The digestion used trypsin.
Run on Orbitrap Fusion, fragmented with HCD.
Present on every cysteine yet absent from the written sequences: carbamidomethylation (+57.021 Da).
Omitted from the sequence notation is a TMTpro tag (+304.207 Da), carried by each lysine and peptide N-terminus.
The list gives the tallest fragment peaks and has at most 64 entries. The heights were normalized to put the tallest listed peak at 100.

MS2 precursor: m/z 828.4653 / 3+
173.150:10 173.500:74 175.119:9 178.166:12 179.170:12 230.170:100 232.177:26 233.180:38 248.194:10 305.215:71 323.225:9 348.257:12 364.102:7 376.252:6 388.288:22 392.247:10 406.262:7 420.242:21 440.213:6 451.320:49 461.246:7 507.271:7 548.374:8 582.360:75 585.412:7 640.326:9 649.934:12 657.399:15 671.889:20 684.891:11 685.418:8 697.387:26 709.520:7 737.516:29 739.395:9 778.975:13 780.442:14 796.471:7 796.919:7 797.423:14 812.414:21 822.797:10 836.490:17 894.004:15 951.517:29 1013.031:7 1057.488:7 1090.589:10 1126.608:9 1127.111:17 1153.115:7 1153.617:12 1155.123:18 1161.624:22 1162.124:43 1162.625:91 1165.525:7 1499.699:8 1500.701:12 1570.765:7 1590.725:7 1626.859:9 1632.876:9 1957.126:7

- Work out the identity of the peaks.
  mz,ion
305.215,tag ion
451.320,y1
582.360,y2
585.412,b2(2+)
649.934,b3(2+)
697.387,y3
709.520,a1
737.516,b1
778.975,b5(2+)
812.414,y4
836.490,b6(2+)
894.004,b7(2+)
951.517,b8(2+)

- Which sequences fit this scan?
  * KKEEEDDDMK [99%]

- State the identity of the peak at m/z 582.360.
  The peak at m/z 582.360 is assigned to y2, which represents the last 2 residues (MK), charge 1+.

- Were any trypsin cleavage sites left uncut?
  The number of missed sites is 2: after K1 and K2.

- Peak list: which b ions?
  b1, b2, b3, b5, b6, b7 and b8.

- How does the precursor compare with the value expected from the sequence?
  The calculated value is m/z 828.4650, and the resulting error is +0.4 ppm.